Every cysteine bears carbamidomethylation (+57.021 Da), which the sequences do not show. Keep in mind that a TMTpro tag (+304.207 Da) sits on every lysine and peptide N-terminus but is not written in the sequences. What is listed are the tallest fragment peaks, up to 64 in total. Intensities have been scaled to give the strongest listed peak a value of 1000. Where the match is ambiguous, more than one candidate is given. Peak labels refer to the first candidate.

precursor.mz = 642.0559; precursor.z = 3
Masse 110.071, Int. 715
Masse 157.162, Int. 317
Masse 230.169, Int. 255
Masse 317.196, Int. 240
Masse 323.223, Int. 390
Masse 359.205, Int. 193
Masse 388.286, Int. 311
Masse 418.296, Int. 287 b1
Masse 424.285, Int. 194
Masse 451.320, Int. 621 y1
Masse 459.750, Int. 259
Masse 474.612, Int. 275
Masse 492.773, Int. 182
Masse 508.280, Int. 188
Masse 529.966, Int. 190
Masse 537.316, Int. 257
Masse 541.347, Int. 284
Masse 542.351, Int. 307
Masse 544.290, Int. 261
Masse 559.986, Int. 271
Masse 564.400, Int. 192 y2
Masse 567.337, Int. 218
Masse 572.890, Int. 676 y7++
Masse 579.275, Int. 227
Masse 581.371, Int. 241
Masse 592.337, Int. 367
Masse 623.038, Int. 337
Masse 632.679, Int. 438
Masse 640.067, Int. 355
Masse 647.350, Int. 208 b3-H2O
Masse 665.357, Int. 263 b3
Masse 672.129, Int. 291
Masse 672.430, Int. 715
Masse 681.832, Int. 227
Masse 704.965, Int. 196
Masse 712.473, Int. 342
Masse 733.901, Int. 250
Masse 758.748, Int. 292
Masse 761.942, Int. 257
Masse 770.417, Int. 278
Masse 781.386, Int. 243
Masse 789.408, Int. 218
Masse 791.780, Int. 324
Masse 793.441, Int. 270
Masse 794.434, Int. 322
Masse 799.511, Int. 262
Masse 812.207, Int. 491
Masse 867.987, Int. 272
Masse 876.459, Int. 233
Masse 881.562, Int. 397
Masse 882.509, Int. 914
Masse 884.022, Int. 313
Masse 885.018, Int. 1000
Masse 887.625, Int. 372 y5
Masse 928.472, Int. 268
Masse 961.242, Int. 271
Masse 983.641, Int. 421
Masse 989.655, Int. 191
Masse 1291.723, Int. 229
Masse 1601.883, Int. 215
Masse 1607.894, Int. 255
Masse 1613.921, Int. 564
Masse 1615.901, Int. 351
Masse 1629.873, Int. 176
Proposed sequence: LSCDTRPLILK
Conf.: fairly high, 90%
Modified residues: only the fixed ones
Elemental formula: C73[13C]14H152N18[15N]4O23S
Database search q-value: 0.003
From protein: Focadhesin (FOCAD, Q5VW36)
Species: Homo sapiens
Order not shown by the fragments: S2-C3, T5-R6, P7-I9

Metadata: Taxon: Homo sapiens. Sample details: run type: fraction series; material: spinal cord tissue; extract: high-pH reversed-phase peptide fraction; fraction: 25. The proteins had been digested by trypsin. Measured on Orbitrap Astral (HCD).